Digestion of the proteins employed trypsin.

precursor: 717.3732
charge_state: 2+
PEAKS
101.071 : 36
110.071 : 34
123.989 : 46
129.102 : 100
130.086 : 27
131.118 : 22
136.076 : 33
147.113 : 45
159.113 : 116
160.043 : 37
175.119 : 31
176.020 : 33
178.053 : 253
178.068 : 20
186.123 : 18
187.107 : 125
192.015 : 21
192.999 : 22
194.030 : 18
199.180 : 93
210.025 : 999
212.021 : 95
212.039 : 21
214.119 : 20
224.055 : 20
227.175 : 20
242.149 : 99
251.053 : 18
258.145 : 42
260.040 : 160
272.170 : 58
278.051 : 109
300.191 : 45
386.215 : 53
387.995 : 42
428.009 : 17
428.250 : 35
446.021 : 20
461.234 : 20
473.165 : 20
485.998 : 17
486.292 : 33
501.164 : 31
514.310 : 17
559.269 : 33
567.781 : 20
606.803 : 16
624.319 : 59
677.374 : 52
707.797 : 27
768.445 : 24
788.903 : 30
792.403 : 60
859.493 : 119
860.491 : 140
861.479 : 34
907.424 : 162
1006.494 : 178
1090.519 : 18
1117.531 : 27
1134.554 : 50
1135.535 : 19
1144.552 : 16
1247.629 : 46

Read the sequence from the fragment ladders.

The 2+ precursor ion, m/z 717.3732, has neutral mass 1432.732 Da.

From a start of water plus a proton (19.018), the y ions read from the C-terminal end:
y1 175.119: +156.101 = R
y2 272.170: +97.051 = P
y3 386.215: +114.045 = N
y4 514.310: +128.095 = K
y5 677.374: +163.064 = Y
y6 792.403: +115.029 = D
y7 907.424: +115.021 = D
y8 1006.494: +99.070 = V
y9 1134.554: +128.060 = Q
y10 1247.629: +113.075 = L/I
What is left from the last y ion to MH+: 186.11 = a gap that could be S + V

We read the b series from the N-terminus, starting from a proton (1.007):
b2 187.107: +186.100 = a gap that could be S + V
b3 300.191: +113.084 = L/I
b4 428.250: +128.059 = Q

Result: [gap 186.100]LQVDDYKNPR, incomplete where a mass is shown. Leu and Ile weigh the same, so both are written L.

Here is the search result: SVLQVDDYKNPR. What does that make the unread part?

The gap of 186.100 is SV, calculated 186.100.
Its calculated mass is 1432.731 Da, and the precursor gives 1432.732.

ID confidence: 99%
Peak identities: 1006.494 y8, 907.424 y7, 187.107 b2, 159.113 a2, 792.403 y6, 624.319 y10++, 272.170 y2, 386.215 y3, 677.374 y5, 1134.554 y9, 1247.629 y10, 300.191 b3, 101.071 immonium Q, 428.250 b4, 136.076 immonium Y, 559.269 y9-NH3++, 175.119 y1, 1117.531 y9-NH3, 567.781 y9++, 514.310 y4, 1144.552 b10-H2O